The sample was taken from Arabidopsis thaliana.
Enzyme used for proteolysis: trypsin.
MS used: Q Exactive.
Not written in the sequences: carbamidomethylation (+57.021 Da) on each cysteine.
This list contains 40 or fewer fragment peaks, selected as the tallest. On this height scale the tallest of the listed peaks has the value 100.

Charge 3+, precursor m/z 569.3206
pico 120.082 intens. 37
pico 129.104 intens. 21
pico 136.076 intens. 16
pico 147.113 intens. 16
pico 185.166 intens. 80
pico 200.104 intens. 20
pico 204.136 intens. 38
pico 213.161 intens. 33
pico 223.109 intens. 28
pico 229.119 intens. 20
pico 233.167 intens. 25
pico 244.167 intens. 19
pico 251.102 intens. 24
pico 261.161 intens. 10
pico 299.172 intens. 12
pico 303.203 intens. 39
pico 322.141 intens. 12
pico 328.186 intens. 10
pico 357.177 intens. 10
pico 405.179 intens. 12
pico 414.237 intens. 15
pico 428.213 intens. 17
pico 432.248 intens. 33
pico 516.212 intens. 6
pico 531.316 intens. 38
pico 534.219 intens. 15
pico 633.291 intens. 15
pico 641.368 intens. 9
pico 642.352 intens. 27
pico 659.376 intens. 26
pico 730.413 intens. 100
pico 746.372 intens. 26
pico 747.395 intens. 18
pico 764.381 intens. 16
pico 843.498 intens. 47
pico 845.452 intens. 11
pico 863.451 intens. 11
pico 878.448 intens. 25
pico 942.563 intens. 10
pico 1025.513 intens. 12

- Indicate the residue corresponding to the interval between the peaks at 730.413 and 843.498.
  Here the gap is 113.085, a match for leucine or isoleucine (L/I) with its residue mass of 113.084.

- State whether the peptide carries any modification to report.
  The answer is no.

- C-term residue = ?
  K = lysine.

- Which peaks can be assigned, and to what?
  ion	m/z
y1	147.113
y2	204.136
y3	303.203
y4	432.248
y5	531.316
y6	659.376
y7	730.413
y8	843.498
y9	942.563
y14^2+	747.395
b2	213.161
b7	764.381
b8	863.451
y1-H2O	129.104
y4-H2O	414.237
y6-H2O	641.368
y6-NH3	642.352
b7-H2O	746.372
b8-H2O	845.452
a2	185.166
internal AQ	200.104
internal SY-CO	223.109
internal EV	229.119
internal SY	251.102
internal AQV	299.172
internal SYA	322.141
internal VEV	328.186
internal QVE	357.177
internal AQVE	428.213
imm(Y)	136.076

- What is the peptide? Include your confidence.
  LVSYATEVIAQVEVGK - 99%